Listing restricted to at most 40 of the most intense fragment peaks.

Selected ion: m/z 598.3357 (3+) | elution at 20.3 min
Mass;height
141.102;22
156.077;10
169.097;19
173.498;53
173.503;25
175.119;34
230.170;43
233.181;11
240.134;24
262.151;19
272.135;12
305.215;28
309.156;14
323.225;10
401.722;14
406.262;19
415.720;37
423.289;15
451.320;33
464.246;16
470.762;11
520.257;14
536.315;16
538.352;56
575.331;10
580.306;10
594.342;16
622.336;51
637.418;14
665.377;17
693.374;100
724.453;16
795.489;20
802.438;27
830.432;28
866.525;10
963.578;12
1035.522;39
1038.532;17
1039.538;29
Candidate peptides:
* [TMTpro]-TSEAHPAASVSK[TMTpro] [probable]
Mods: a TMTpro tag on the N-terminus and a TMTpro tag on K12
Formula: C65[13C]14H131N17[15N]4O25
Theoretical neutral mass: 1791.9976 Da
Precursor error: -6.9 ppm
Protein match: E3 ubiquitin-protein ligase TTC3 (Ttc3, D3ZSP7)
Residues: 1909-1920
Observed mass: 1791.985 Da
Annotated peaks:
- 451.320: y1 +K[TMTpro]
- 538.352: y2 +S
- 637.418: y3 +V
- 724.453: y4 +S
- 795.489: y5 +A
- 866.525: y6 +A
- 963.578: y7 +P
- 406.262: b1 +[TMTpro]-T
- 622.336: b3 +SE
- 693.374: b4 +A
- 830.432: b5 +H
- 415.720: b5²⁺
- 464.246: b6²⁺ +P
- 594.342: a3
- 665.377: a4
- 802.438: a5
- 141.102: int(PA-CO)
- 169.097: int(PA)
- 240.134: int(PAA)
- 305.215: cleaved tag

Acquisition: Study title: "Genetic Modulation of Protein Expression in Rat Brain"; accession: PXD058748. The analysed material came from Rattus norvegicus. Sample details: material: whole brain. The protease here was trypsin. Instrument: Orbitrap Fusion, HCD.